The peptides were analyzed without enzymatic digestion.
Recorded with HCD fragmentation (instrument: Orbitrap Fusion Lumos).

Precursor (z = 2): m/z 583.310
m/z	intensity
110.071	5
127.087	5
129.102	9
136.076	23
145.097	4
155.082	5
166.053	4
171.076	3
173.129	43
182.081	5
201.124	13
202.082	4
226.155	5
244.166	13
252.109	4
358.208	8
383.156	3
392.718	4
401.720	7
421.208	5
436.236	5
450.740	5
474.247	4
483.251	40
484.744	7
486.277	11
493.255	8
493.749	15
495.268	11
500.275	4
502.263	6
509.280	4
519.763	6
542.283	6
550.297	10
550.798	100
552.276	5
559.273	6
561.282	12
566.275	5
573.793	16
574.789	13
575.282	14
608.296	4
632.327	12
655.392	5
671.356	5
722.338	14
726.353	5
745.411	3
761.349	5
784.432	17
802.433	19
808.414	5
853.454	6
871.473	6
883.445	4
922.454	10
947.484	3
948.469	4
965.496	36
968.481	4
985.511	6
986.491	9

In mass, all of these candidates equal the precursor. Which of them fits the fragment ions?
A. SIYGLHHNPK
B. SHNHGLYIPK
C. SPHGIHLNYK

The peptide is SIYGLHHNPK (A). b and y ions that find a matching peak: 14 for A, 2 for B and 0 for C.

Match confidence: 0.99
Interpreted peaks: 173.129: a2, 483.251: y8++, 965.496: y8, 136.076: imm(Y), 802.433: y7, 244.166: y2, 201.124: b2, 632.327: y5, 495.268: y4, 922.454: b8, 129.102: y1-H2O, 358.208: y3, 401.720: y7++, 808.414: b7, 110.071: imm(H), 671.356: b6, 421.208: b4, 226.155: y2-H2O, 948.469: y8-NH3, 252.109: internal HN, 745.411: y6
Probably co-isolated: RQKELESNY/2 at m/z 583.79, with 182.081: y1, 383.156: y3, 655.392: b5, 784.432: b6, 985.511: b8